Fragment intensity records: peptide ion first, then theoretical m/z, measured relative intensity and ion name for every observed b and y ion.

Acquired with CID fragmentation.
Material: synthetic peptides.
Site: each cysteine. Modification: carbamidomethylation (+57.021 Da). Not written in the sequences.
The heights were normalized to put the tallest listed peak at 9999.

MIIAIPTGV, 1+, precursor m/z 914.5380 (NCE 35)
{276.155, 200} y3+
{358.216, 1000} b3+
{373.208, 8300} y4+
{429.253, 7001} b4+
{486.292, 800} y5+
{542.337, 9999} b5+
{557.329, 500} y6+
{639.390, 300} b6+
{670.413, 400} y7+
{740.438, 600} b7+
{783.497, 600} y8+
{797.459, 1200} b8+

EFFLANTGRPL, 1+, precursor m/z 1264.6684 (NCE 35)
{424.187, 300} b3+
{442.277, 300} y4+
{537.271, 200} b4+
{543.325, 400} y5+
{608.308, 300} b5+
{657.368, 500} y6+
{722.351, 300} b6+
{728.405, 600} y7+
{823.398, 400} b7+
{841.489, 500} y8+
{988.557, 500} y9+
{1036.521, 9999} b9+
{1133.574, 1999} b10+
{1135.626, 8100} y10+

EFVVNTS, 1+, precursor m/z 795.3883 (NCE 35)
{277.118, 909} b2+
{321.140, 454} y3+
{376.187, 2386} b3+
{420.209, 1932} y4+
{475.255, 3523} b4+
{519.277, 1136} y5+
{589.298, 4204} b5+
{666.346, 227} y6+
{690.346, 9999} b6+

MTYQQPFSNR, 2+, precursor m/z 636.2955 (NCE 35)
{233.095, 500} b2+
{289.162, 500} y2+
{310.661, 100} y5++
{374.690, 400} y6++
{376.194, 900} y3+
{396.159, 300} b3+
{438.720, 200} y7++
{520.251, 2700} y8++
{523.262, 2800} y4+
{524.217, 1600} b4+
{570.775, 700} y9++
{620.315, 9999} y5+
{652.276, 1999} b5+
{748.374, 3798} y6+
{749.329, 900} b6+
{876.432, 1500} y7+
{896.397, 500} b7+
{983.429, 200} b8+
{1039.496, 1000} y8+
{1097.472, 200} b9+

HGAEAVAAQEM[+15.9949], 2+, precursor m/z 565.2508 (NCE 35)
{166.053, 500} y1+
{195.088, 600} b2+
{266.125, 200} b3+
{295.096, 3401} y2+
{318.659, 100} b7++
{354.177, 400} b8++
{395.167, 1000} b4+
{418.206, 200} b9++
{423.154, 6098} y3+
{466.204, 2700} b5+
{482.728, 1700} b10++
{494.192, 6401} y4+
{636.310, 6498} b7+
{664.297, 1500} y6+
{707.347, 9999} b8+
{735.334, 600} y7+
{835.406, 8100} b9+
{964.448, 5097} b10+

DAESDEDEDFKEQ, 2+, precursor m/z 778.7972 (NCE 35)
{276.119, 1600} y2+
{316.114, 900} b3+
{398.180, 100} y6++
{403.146, 600} b4+
{404.214, 7099} y3+
{455.693, 300} y7++
{518.173, 1200} b5+
{520.214, 600} y8++
{551.282, 3999} y4+
{621.244, 900} y10++
{641.241, 700} b11++
{647.216, 1899} b6+
{666.309, 5000} y5+
{685.765, 5297} y11++
{705.763, 7402} b12++
{721.284, 1200} y12++
{762.242, 4499} b7+
{795.352, 1600} y6+
{891.285, 3000} b8+
{910.379, 3999} y7+
{1006.312, 4099} b9+
{1039.422, 2600} y8+
{1153.380, 9999} b10+
{1154.448, 5297} y9+
{1241.480, 3798} y10+
{1281.475, 4399} b11+
{1370.523, 400} y11+
{1410.518, 6098} b12+

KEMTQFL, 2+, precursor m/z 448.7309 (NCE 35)
{132.102, 1200} y1+
{245.620, 300} b4++
{258.145, 300} b2+
{279.170, 6899} y2+
{309.649, 200} b5++
{383.184, 2500} b6++
{389.185, 2700} b3+
{407.229, 1000} y3+
{490.233, 1200} b4+
{508.277, 2099} y4+
{618.292, 8500} b5+
{639.317, 600} y5+
{765.360, 9999} b6+
{768.360, 200} y6+

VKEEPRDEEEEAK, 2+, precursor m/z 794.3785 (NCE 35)
{228.171, 100} b2+
{347.193, 1300} y3+
{357.213, 1000} b3+
{370.208, 400} b6++
{476.235, 1899} y4+
{486.256, 1999} b4+
{503.228, 100} y8++
{551.754, 2300} y9++
{556.765, 400} b9++
{583.309, 300} b5+
{605.278, 1600} y5+
{616.276, 1500} y10++
{621.286, 500} b10++
{680.797, 4099} y11++
{685.807, 4499} b11++
{721.326, 8398} b12++
{734.320, 3798} y6+
{739.410, 1000} b6+
{744.844, 3200} y12++
{849.347, 1400} y7+
{854.437, 5898} b7+
{983.479, 2600} b8+
{1005.448, 100} y8+
{1102.501, 9999} y9+
{1112.522, 4699} b9+
{1231.544, 2099} y10+
{1241.564, 4299} b10+
{1360.586, 1999} y11+
{1370.607, 9799} b11+
{1441.644, 3100} b12+

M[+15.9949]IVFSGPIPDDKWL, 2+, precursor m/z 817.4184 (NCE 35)
{261.127, 300} b2+
{318.181, 300} y2+
{360.195, 1200} b3+
{443.737, 100} y7++
{446.276, 200} y3+
{507.264, 500} b4+
{561.303, 500} y4+
{564.290, 100} y10++
{594.296, 400} b5+
{637.824, 200} y11++
{651.317, 400} b6+
{658.831, 200} b12++
{676.330, 200} y5+
{687.359, 1000} y12++
{743.901, 1200} y13++
{748.370, 200} b7+
{751.871, 5400} b13++
{773.383, 9999} y6+
{861.454, 5600} b8+
{983.520, 600} y8+
{1040.541, 1100} y9+
{1073.534, 300} b10+
{1127.573, 1000} y10+
{1188.561, 300} b11+
{1274.642, 1899} y11+
{1316.656, 800} b12+
{1373.710, 800} y12+

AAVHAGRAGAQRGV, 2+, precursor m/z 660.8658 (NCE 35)
{242.150, 300} b3+
{331.209, 100} y3+
{367.706, 200} b8++
{379.209, 3999} b4+
{407.736, 800} y8++
{431.736, 1000} b10++
{436.246, 600} y9++
{450.246, 2900} b5+
{459.267, 300} y4+
{471.765, 300} y10++
{495.765, 1999} b11++
{507.267, 400} b6+
{530.305, 200} y5+
{540.294, 2600} y11++
{573.816, 9999} b12++
{587.326, 2800} y6+
{589.829, 2099} y12++
{602.326, 6498} b13++
{625.347, 1000} y13++
{663.369, 200} b7+
{734.406, 800} b8+
{791.427, 600} b9+
{814.464, 300} y8+
{862.464, 1300} b10+
{871.486, 700} y9+
{942.523, 500} y10+
{990.523, 1300} b11+

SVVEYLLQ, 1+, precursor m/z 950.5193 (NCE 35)
{536.308, 781} y4+
{578.282, 1250} b5+
{665.350, 781} y5+
{691.366, 6718} b6+
{764.419, 469} y6+
{804.450, 9999} b7+

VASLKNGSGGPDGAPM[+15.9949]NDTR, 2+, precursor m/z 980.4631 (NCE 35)
{276.167, 465} y2+
{371.229, 465} b4+
{391.194, 233} y3+
{499.324, 465} b5+
{505.237, 930} y4+
{570.786, 233} b13++
{613.367, 698} b6+
{654.831, 233} b15++
{670.388, 698} b7+
{731.305, 465} y15++
{749.325, 4419} y6+
{757.420, 930} b8+
{795.352, 1395} y16++
{814.442, 1628} b9+
{820.362, 698} y7+
{851.894, 698} y17++
{871.463, 698} b10+
{877.383, 9999} y8+
{893.407, 465} b19++
{895.410, 1395} y18++
{930.929, 1163} y19++
{1083.543, 8139} b12+
{1089.463, 1163} y10+
{1140.564, 698} b13+
{1146.484, 1163} y11+
{1203.506, 930} y12+
{1211.601, 4187} b14+
{1290.538, 930} y13+
{1347.559, 2558} y14+
{1461.602, 1628} y15+
{1684.760, 2558} b18+
{1789.813, 233} y18+

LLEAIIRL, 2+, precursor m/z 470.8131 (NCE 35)
{227.175, 4499} b2+
{288.203, 1700} y2+
{356.218, 1500} b3+
{357.729, 600} y6++
{401.287, 3798} y3+
{405.266, 8900} b7++
{414.271, 400} y7++
{427.255, 1899} b4+
{514.371, 2400} y4+
{540.339, 2300} b5+
{585.408, 3401} y5+
{653.423, 800} b6+
{714.451, 9999} y6+
{809.524, 1500} b7+
{827.535, 300} y7+